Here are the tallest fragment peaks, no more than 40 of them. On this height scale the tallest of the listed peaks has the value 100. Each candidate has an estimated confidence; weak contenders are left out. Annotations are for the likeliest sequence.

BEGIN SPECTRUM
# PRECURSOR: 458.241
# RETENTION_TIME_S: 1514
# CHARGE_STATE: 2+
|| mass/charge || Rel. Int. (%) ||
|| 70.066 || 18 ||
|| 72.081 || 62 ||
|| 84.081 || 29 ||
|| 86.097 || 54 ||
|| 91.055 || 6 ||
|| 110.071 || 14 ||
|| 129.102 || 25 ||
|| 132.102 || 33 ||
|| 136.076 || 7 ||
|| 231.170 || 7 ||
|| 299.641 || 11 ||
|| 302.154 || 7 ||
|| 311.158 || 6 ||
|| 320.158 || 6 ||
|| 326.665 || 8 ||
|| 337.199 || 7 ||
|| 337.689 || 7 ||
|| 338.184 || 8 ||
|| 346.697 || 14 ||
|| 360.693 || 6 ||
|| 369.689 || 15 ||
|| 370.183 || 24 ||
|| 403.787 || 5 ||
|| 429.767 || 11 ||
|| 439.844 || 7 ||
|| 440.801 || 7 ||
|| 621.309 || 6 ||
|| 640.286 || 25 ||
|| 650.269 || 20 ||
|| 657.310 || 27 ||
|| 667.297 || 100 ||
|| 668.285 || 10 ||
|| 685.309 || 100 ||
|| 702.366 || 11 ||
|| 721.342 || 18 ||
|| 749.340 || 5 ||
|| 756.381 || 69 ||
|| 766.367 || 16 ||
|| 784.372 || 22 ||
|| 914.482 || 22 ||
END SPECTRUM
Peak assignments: V immonium at 72.08 | K-NH3 immonium at 84.08 | L/I immonium at 86.10 | H immonium at 110.07 | y1 at 132.10 | y2 at 231.17 | b5²⁺ at 299.64 | b3 at 337.20 | b6-CH4SO at 621.31 | a6 at 657.31 | b6-H2O at 667.30 | b6-NH3 at 668.29 | b6 at 685.31 | a7 at 756.38 | b7-H2O at 766.37 | b7 at 784.37
Match: KAHM[Oxidation]NSVL
Reliability: secure
Chemical formula: C38H66N12O12S
Theoretical neutral mass: 914.4644 Da
Intensity explained: 66%
Protein: Charged multivesicular body protein 3 (CHMP3, Q9Y3E7)
Residues: 81-88
Protein's organism: Homo sapiens
Neutral mass: 914.467 Da
Order taken from the database: K1-H3, M4-N5

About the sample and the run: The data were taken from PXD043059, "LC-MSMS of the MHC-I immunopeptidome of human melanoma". The sample was prepared from Homo sapiens. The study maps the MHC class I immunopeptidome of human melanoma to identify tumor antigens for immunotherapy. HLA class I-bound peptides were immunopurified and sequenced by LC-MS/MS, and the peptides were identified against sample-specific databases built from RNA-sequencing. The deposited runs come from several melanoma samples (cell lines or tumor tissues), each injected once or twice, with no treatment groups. Enzyme field: none; sample not digested. MS instrument: orbitrap.